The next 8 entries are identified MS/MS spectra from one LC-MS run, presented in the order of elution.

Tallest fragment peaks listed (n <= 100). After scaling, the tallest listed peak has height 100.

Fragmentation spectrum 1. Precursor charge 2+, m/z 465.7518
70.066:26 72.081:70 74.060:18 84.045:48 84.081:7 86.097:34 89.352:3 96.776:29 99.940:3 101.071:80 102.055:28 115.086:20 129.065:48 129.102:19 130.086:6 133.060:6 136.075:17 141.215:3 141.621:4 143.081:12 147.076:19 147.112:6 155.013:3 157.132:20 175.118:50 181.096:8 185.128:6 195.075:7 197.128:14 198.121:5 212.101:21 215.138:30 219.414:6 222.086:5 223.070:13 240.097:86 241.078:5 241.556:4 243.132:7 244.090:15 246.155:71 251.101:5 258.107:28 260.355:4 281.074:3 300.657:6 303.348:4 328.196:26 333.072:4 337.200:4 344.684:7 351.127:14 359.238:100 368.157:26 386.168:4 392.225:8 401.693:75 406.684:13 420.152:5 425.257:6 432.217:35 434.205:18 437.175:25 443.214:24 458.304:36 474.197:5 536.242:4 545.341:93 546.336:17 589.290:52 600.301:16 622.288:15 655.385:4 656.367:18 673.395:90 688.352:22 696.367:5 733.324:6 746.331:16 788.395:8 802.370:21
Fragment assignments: 72.08 imm. V, 84.05 imm. E-H2O, 86.10 imm. L/I, 101.07 imm. Q, 102.06 a1, 157.13 int(IA-CO), 175.12 y1, 185.13 int(IA), 240.10 b2-H2O, 241.08 b2-NH3, 246.16 y2, 258.11 b2, 328.20 y6-H2O²⁺, 337.20 y6²⁺, 359.24 y3, 368.16 b3-H2O, 386.17 b3, 392.23 y7-H2O²⁺, 458.30 y4, 545.34 y5, 655.39 y6-H2O, 656.37 y6-NH3, 673.40 y6
Possible peptides: {"EQQSVIAR": "99%"}
Bonds covered: 6 of 7
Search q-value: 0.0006

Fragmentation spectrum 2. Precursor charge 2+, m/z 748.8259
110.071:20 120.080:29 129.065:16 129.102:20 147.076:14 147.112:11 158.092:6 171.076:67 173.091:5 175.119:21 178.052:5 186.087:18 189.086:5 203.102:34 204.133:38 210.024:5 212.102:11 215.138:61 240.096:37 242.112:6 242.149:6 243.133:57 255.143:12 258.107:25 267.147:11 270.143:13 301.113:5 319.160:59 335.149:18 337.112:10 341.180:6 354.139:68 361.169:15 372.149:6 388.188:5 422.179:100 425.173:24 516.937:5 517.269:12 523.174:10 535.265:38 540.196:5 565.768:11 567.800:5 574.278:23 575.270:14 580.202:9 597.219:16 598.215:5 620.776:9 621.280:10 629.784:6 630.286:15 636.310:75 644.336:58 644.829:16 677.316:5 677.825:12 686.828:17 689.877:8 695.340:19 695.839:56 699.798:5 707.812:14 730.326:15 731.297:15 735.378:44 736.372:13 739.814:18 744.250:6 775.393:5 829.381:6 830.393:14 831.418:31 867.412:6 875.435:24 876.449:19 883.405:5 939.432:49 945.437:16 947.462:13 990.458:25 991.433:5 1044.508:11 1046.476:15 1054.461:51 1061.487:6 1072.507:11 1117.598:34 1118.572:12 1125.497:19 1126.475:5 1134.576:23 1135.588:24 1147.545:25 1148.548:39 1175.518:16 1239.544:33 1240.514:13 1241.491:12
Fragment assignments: 158.09 y1-NH3, 175.12 y1, 240.10 b2-H2O, 258.11 b2, 301.11 int(NAD), 335.15 y2, 354.14 b3-H2O, 372.15 b3, 422.18 y3, 425.17 b4-H2O, 535.27 y4, 540.20 b5-H2O, 597.22 b6-H2O, 636.31 y5, 735.38 y6, 739.81 precursor-H2O²⁺, 744.25 b7-H2O, 875.44 y8-CH4SO, 939.43 y8, 990.46 y9-CH4SO, 1054.46 y9, 1125.50 y10, 1239.54 y11
Possible peptides: {"EQNADGM(+15.99)VTISC(+57.02)R": "99%"}
Bonds covered: 10 of 12
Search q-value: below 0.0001

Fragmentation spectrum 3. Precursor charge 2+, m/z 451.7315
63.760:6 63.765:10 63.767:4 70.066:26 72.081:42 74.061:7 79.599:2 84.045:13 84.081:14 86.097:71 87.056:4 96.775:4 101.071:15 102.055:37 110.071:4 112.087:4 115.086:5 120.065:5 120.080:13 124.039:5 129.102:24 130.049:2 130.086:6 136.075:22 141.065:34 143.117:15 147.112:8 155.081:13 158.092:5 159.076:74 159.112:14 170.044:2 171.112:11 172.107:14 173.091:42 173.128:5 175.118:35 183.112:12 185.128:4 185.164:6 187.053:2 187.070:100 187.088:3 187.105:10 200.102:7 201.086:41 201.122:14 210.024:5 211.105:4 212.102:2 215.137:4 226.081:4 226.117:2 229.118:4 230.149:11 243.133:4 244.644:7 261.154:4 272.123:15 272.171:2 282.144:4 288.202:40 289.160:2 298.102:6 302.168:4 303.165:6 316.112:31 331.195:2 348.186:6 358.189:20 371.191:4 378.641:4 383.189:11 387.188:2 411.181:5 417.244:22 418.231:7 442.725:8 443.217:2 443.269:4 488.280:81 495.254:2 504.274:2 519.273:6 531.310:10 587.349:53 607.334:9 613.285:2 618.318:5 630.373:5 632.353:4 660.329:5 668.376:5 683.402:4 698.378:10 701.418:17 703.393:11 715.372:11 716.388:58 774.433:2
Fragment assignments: 72.08 imm. V, 84.05 imm. E-H2O, 86.10 imm. L/I, 102.06 imm. E, 112.09 imm. R-NH3, 143.12 int(VA-CO), 158.09 y1-NH3, 159.08 a2, 171.11 int(VA), 173.09 int(AE-CO), 175.12 y1, 187.07 b2, 201.09 int(AE), 201.12 int(EV-CO), 211.11 int(EV-H2O), 215.14 int(EL-CO), 229.12 int(EV), 243.13 int(EL), 244.64 y4²⁺, 288.20 y2, 298.10 b3-H2O, 316.11 b3, 417.24 y3, 442.73 precursor-H2O²⁺, 443.22 precursor-NH3²⁺, 488.28 y4, 587.35 y5, 698.38 y6-H2O, 716.39 y6
Possible peptides: {"GEEVAELR": "99%"}
Bonds covered: 6 of 7
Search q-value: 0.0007

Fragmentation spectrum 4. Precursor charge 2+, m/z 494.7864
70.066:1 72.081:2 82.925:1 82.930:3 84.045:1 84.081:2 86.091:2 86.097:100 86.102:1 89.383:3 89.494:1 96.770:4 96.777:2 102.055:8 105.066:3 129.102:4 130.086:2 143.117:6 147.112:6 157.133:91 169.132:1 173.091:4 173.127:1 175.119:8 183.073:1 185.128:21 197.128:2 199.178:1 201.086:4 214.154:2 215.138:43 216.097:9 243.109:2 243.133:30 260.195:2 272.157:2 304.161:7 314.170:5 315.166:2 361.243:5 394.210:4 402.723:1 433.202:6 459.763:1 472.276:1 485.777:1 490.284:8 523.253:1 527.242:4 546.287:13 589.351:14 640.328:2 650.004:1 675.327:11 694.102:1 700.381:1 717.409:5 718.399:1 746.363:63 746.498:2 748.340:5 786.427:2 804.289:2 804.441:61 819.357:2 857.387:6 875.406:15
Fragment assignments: 72.08 imm. V, 84.05 imm. E-H2O, 84.08 imm. K-NH3, 86.10 imm. L/I, 102.06 imm. E, 129.10 y1-H2O, 130.09 y1-NH3, 147.11 y1, 157.13 a2, 185.13 b2, 197.13 int(TI-H2O), 215.14 int(TI), 216.10 int(SQ), 260.20 y2, 272.16 b3, 315.17 int(SQV), 361.24 y3, 394.21 y7-NH3²⁺, 402.72 y7²⁺, 472.28 y4-H2O, 485.78 precursor-H2O²⁺, 490.28 y4, 589.35 y5, 700.38 y6-NH3, 717.41 y6, 786.43 y7-H2O, 804.44 y7
Possible peptides: {"AISQVETIK": "99%"}
Bonds covered: 7 of 8
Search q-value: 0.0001

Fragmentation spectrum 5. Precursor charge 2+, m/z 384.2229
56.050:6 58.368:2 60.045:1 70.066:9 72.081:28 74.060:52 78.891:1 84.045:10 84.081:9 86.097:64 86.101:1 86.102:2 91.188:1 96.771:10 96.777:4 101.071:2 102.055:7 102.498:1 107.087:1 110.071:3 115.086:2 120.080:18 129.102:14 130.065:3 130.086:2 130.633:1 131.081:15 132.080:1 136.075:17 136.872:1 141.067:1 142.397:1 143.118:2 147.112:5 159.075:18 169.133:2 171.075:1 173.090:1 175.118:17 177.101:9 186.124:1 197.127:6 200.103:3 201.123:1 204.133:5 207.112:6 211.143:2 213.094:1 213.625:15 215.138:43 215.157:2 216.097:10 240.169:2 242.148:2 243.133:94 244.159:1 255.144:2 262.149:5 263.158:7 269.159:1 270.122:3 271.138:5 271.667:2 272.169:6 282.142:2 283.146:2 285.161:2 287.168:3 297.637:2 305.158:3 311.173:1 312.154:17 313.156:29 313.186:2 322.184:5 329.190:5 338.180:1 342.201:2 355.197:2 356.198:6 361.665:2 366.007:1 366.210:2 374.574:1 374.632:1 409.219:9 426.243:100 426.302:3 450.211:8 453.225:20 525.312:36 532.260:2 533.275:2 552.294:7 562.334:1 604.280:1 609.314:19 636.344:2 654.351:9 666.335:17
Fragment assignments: 70.07 imm. P, 72.08 imm. V, 84.05 imm. E-H2O, 86.10 imm. L/I, 102.06 imm. E, 169.13 int(VP-CO), 175.12 y1, 197.13 int(VP), 213.63 y4²⁺, 215.14 a2, 243.13 b2, 255.14 y2-NH3, 263.16 y5²⁺, 272.17 y2, 329.19 y3, 342.20 b3, 409.22 y4-NH3, 426.24 y4, 525.31 y5, 636.34 y6-H2O, 654.35 y6
Possible peptides: {"LEVPGPR": "99%"}
Bonds covered: 6 of 6
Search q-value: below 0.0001

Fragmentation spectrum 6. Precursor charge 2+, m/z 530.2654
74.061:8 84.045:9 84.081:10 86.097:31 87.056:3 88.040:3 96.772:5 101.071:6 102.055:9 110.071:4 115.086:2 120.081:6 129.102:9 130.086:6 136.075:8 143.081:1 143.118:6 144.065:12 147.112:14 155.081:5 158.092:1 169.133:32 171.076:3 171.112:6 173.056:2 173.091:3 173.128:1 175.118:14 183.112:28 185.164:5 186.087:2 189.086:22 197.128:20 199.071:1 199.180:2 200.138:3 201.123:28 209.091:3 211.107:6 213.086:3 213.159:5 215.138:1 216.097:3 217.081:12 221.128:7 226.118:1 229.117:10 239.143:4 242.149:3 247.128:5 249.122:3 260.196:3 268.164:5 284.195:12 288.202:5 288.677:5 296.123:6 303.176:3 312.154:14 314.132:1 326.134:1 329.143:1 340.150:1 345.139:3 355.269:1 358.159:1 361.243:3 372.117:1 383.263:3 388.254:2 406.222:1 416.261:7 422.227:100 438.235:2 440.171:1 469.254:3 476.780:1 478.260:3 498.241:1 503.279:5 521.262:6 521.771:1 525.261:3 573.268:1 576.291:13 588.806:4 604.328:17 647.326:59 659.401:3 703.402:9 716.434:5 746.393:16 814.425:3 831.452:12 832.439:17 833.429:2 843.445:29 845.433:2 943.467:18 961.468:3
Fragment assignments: 74.06 imm. T, 84.05 imm. Q-NH3, 86.10 imm. L/I, 88.04 a1, 101.07 imm. Q, 158.09 y1-NH3, 175.12 y1, 189.09 a2, 199.07 b2-H2O, 217.08 b2, 268.16 int(PVA), 296.12 b3-H2O, 303.18 y2, 314.13 b3, 416.26 y3, 422.23 y7²⁺, 521.26 precursor-H2O²⁺, 576.29 y4, 647.33 y5, 746.39 y6, 843.45 y7
Possible peptides: {"DTPVAC(+57.02)LQR": "99%"}
Bonds covered: 7 of 8
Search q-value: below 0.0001

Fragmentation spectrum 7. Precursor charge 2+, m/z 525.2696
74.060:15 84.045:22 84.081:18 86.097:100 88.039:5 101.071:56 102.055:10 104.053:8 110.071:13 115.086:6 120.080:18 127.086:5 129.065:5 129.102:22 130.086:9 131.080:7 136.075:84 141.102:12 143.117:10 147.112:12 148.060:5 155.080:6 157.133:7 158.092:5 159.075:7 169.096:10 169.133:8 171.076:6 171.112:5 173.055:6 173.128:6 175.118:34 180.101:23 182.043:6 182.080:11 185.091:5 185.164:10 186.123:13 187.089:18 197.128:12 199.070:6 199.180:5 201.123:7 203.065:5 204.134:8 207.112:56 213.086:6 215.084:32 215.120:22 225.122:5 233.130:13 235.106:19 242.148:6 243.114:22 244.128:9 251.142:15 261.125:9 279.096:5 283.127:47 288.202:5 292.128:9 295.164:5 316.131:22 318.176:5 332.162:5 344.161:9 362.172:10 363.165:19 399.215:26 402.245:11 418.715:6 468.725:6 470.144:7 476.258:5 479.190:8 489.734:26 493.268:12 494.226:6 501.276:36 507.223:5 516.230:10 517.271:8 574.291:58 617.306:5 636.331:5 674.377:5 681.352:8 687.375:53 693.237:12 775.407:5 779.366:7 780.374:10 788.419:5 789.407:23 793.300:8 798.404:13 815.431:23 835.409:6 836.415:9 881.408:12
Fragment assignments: 84.05 imm. Q-NH3, 86.10 imm. L/I, 88.04 imm. D, 101.07 imm. Q, 136.08 imm. Y, 158.09 y1-NH3, 175.12 y1, 207.11 a2, 235.11 b2, 363.17 b3, 399.22 y7-H2O²⁺, 402.25 y3, 517.27 y4, 574.29 y5, 687.38 y6, 798.40 y7-NH3, 815.43 y7
Possible peptides: {"AYQLGDQVR": "99%"}
Bonds covered: 6 of 8
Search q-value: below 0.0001

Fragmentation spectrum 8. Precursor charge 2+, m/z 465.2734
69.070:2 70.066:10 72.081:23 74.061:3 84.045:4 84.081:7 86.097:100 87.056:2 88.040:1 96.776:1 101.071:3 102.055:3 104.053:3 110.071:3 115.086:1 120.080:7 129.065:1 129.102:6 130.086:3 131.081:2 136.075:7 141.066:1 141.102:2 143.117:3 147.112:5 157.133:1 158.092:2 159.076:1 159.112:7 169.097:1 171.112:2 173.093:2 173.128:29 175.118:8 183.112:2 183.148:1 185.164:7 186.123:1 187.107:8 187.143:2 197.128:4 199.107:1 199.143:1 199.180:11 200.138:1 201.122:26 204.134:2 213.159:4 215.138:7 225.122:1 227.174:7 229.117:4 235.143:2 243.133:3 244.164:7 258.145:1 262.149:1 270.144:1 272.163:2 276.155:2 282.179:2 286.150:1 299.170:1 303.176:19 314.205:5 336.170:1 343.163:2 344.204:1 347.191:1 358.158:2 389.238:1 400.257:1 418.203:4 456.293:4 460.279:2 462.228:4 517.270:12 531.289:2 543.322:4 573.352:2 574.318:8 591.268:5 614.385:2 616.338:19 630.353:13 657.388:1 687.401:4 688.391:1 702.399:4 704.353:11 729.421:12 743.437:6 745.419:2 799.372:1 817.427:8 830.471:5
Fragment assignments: 72.08 imm. V, 84.05 imm. Q-NH3, 86.10 imm. L/I, 88.04 imm. D, 101.07 imm. Q, 158.09 y1-NH3, 173.13 a2, 175.12 y1, 183.11 b2-H2O, 185.16 int(IV-CO), 199.14 int(VV), 199.18 int(LI-CO), 201.12 b2, 213.16 int(IV), 227.17 int(LI), 286.15 y2-NH3, 303.18 y2, 314.21 b3, 418.20 y3, 517.27 y4, 616.34 y5, 729.42 y6
Possible peptides: {"SLIVVDQR": "99%"}
Bonds covered: 6 of 7
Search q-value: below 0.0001

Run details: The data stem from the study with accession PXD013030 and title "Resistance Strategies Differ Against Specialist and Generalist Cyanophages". Protein digestion was performed with trypsin. MS instrument: Q Exactive | fragmentation: HCD.